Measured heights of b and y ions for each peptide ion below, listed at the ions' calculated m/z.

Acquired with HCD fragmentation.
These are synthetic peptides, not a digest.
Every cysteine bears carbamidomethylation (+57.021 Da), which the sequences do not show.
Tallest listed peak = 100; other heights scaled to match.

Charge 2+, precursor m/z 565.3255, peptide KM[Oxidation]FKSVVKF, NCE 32
166.0863 24 y1
276.1376 10 b2
294.1812 95 y2
393.2496 10 y3
482.7860 76 b8^2
501.2781 17 y8^2
551.3010 13 b4
737.4014 36 b6
836.4698 100 b7
854.5134 27 y7
1001.5488 18 y8

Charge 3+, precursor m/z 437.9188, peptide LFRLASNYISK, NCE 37
147.1128 35 y1
174.1181 1 y3^2
209.1341 4 b3^2
234.1448 100 y2
255.6497 1 y4^2
261.1598 3 b2
265.6761 1 b4^2
301.1947 1 b5^2
347.2289 24 y3
417.2609 27 b3
483.2638 1 b8^2
510.2922 8 y4
526.2984 2 y9^2
530.3449 8 b4
599.8326 6 y10^2
601.3820 10 b5
624.3351 3 y5
688.4141 7 b6
711.3672 3 y6
782.4043 1 y7
802.4570 18 b7
895.4883 1 y8
965.5203 5 b8

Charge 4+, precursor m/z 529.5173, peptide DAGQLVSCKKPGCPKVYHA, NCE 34
187.0713 100 b2
227.1139 33 y2
244.0928 42 b3
357.7003 8 y6^2
372.1514 10 b4
390.1772 17 y3
489.2456 16 y4
511.2551 57 y13^3
514.7527 28 y9^2
544.2780 61 y14^3
544.2819 61 b10^2
578.8002 20 y10^2
581.9726 54 y15^3
621.3190 11 b12^2
630.3185 6 b17^3
642.8477 28 y11^2
643.6660 45 y17^3
671.3359 17 b7
714.3933 16 y6
722.8630 13 y12^2
766.3790 56 y13^2
815.9133 28 y14^2
872.4553 19 y15^2
1028.4982 21 y9

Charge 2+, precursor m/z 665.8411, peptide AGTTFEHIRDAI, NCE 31
129.0659 4 b2
132.1019 5 y1
230.1135 17 b3
331.1612 9 b4
362.7086 9 y6^2
427.2299 3 y7^2
474.2671 61 y4
478.2296 7 b5
500.7642 30 y8^2
507.2618 18 b9^2
551.2880 41 y9^2
564.7753 61 b10^2
587.3511 49 y5
600.2938 80 b11^2
601.8118 42 y10^2
630.3226 37 y11^2
724.4100 100 y6
744.3311 29 b7
853.4526 84 y7
857.4152 14 b8
1000.5211 69 y8
1101.5687 25 y9

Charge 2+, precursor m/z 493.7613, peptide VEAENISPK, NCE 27
147.1128 2 y1
229.1183 62 b2
244.1656 13 y2
300.1554 6 b3
331.1976 18 y3
344.1872 1 y6^2
379.7058 2 y7^2
429.1980 1 b4
444.2271 1 y8^2
444.2816 2 y4
543.2409 1 b5
558.3246 9 y5
656.3250 1 b6
687.3672 12 y6
743.3570 1 b7
758.4043 100 y7
840.4098 1 b8
887.4469 26 y8

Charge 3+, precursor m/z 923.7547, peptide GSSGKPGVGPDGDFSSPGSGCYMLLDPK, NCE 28
145.0608 4 b2
147.1128 10 y1
244.1656 100 y2
359.1925 11 y3
417.2092 4 b5
472.2766 4 y4
556.2543 3 b13^2
585.3607 4 y5
669.3151 26 y12^2
670.3519 18 b8
712.8311 5 y13^2
716.4011 8 y6
727.3734 4 b9
879.4645 5 y7
939.4531 7 b11
1039.4951 4 y8
1096.5166 18 y9
1111.5015 13 b13
1183.5486 9 y10
1240.5701 12 y11
1337.6228 22 y12
1345.6019 4 b15
1432.6339 9 b16
1511.6869 3 y14

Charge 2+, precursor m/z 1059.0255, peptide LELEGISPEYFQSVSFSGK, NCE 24
147.1128 3 y1
204.1343 9 y2
243.1339 53 b2
291.1663 16 y3
356.2180 25 b3
438.2347 9 y4
485.2606 20 b4
525.2667 45 y5
542.2820 48 b5
624.3351 6 y6
655.3661 42 b6
688.3301 8 y12^2
711.3672 17 y7
731.8461 9 y13^2
742.3981 30 b7
816.8989 3 y15^2
839.4258 20 y8
881.4202 7 y16^2
937.9622 8 y17^2
968.4935 3 b9
986.4942 14 y9
1131.5569 3 b10
1149.5575 9 y10
1278.6001 8 y11
1278.6252 8 b11
1375.6528 91 y12
1406.6838 2 b12
1462.6849 100 y13
1575.7689 9 y14
1632.7904 18 y15
1679.8163 17 b15
1761.8330 3 y16

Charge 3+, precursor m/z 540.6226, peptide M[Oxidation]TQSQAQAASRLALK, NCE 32
147.1128 32 y1
249.0903 28 b2
260.1969 16 y2
377.1489 2 b3
415.2664 14 y8^2
479.2956 16 y9^2
514.8142 41 y10^2
578.8435 20 y11^2
622.3595 100 y12^2
686.3888 69 y13^2
736.9126 34 y14^2
758.4883 29 y7
829.5254 38 y8
957.5840 17 y9
1028.6211 20 y10

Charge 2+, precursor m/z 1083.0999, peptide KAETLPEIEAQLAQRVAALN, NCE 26
133.0608 1 y1
200.1394 3 b2
246.1448 2 y2
317.1819 2 y3
329.1819 13 b3
388.2191 2 y4
430.2296 9 b4
487.2875 1 y5
543.3137 100 b5
640.3665 3 b6
643.3886 6 y6
769.4091 8 b7
771.4471 7 y7
811.9467 5 y15^2
839.9598 4 b15^2
842.4843 11 y8
868.4887 2 y16^2
882.4931 14 b8
889.4940 15 b16^2
925.0125 30 b17^2
955.5684 7 y9
960.5311 34 b18^2
983.5338 2 y18^2
1011.5357 9 b9
1017.0731 78 b19^2
1019.0524 2 y19^2
1154.6641 10 y11
1210.6313 3 b11
1283.7067 7 y12
1323.7155 2 b12
1396.7906 1 y13
1622.8860 1 y15

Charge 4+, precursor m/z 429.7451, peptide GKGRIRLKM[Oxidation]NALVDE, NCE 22
148.0604 24 y1
186.1237 1 b2
263.0874 12 y2
390.9011 1 b10^3
414.5802 6 b11^3
452.2748 37 b12^3
485.2976 23 b13^3
523.6400 100 b14^3
528.8266 1 b9^2
585.8480 1 b10^2
621.3666 4 b11^2
677.9086 10 b12^2
727.4428 1 b13^2

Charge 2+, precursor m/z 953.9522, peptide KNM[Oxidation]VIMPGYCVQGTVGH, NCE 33
156.0768 100 y1
213.0982 70 y2
243.1452 9 b2
312.1666 17 y3
390.1806 11 b3
413.2143 8 y4
444.2275 7 b8^2
470.2358 18 y5
489.2490 8 b4
598.2944 8 y6
602.3331 8 b5
733.3735 12 b6
857.3934 6 y8

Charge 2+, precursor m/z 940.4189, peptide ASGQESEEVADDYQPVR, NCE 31
159.0764 13 b2
175.1190 16 y1
216.0979 1 b3
274.1874 2 y2
344.1565 17 b4
371.2401 75 y3
473.1991 17 b5
499.2987 14 y4
560.2311 5 b6
662.3621 37 y5
689.2737 6 b7
777.3890 29 y6
818.3163 10 b8
892.4159 35 y7
917.3847 7 b9
963.4531 100 y8
988.4218 2 b10
1062.5215 52 y9
1191.5641 41 y10
1320.6067 26 y11
1407.6387 52 y12
1536.6813 25 y13